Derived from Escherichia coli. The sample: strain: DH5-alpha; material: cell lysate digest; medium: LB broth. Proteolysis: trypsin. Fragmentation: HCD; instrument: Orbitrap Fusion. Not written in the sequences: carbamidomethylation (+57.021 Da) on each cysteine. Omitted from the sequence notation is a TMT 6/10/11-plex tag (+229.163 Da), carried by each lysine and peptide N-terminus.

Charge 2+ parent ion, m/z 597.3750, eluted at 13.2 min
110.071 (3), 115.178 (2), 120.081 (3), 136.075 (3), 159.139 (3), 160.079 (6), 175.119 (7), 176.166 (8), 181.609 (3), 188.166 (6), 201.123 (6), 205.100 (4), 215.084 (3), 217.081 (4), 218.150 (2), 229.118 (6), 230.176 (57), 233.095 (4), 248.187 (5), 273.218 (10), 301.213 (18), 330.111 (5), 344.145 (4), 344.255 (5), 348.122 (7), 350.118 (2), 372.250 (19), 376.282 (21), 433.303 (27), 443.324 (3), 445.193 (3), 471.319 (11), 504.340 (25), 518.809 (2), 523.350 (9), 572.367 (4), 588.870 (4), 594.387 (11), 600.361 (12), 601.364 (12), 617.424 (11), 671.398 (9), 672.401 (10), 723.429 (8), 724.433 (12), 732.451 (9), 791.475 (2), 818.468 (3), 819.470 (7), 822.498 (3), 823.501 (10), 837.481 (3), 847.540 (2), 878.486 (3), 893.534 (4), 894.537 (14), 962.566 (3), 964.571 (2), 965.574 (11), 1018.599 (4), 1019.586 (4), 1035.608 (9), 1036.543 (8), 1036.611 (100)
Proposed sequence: AAVEAFK (very strong)
Molecular formula: C50[13C]8H94N10[15N]2O14
Monoisotopic mass: 1192.7222 Da
Error: +11.1 ppm
Explained intensity: 26%
Protein's organism: Escherichia coli
Neutral mass: 1192.735 Da
Peak identities:
- y1, 376.28
- y2, 523.35
- y3, 594.39
- y4, 723.43
- y5, 822.50
- y6, 893.53
- b1, 301.21
- b2, 372.25
- b3, 471.32
- b4, 600.36
- b5, 671.40
- b6, 818.47
- a1, 273.22
- a2, 344.26
- a3, 443.32
- a4, 572.37
- precursor-NH3²⁺, 588.87
- imm. F, 120.08